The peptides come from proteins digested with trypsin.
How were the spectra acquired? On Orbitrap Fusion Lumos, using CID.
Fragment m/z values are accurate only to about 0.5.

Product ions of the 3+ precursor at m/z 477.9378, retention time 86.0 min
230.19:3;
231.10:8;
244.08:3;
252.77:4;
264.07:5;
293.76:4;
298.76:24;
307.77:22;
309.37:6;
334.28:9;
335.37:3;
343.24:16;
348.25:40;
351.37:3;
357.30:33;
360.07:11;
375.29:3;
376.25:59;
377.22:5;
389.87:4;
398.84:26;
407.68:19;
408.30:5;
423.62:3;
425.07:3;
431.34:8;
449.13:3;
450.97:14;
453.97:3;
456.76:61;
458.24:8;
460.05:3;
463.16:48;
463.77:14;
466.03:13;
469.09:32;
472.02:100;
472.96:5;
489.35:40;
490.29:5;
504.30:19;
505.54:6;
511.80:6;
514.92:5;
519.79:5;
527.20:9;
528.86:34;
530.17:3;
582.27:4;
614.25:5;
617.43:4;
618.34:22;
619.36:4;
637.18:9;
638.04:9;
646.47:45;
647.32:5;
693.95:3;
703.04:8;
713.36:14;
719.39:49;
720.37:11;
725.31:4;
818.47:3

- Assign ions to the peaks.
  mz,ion
376.25,y1
489.35,y2
618.34,y3
719.39,y4
360.07,y4++
818.47,y5
527.20,b2
614.25,b3
307.77,b3++
713.36,b4
357.30,b4++
407.68,b5++
528.86,b7++
398.84,b5-H2O++
463.16,b6-H2O++
348.25,y7+++ or b4-H2O++
377.22,y1 isotope
490.29,y2 isotope
619.36,y3 isotope
720.37,y4 isotope

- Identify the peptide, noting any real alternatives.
  [+229.1629]-C[+57.0215]HSVTELK[+229.1629]
Chance of being right: 0.99

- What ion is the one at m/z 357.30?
  m/z 357.30 is assigned as b4++, that is, the first 4 residues (CHSV), charge 2+.

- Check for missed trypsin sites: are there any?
  Zero missed sites.

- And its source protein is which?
  Dihydropyrimidine dehydrogenase [NADP(+)] (Dpyd, O89000), residues 622 to 629 (not unique: other genes encoding it, 1).

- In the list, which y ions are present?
  y1, y2, y3, y4 and y5.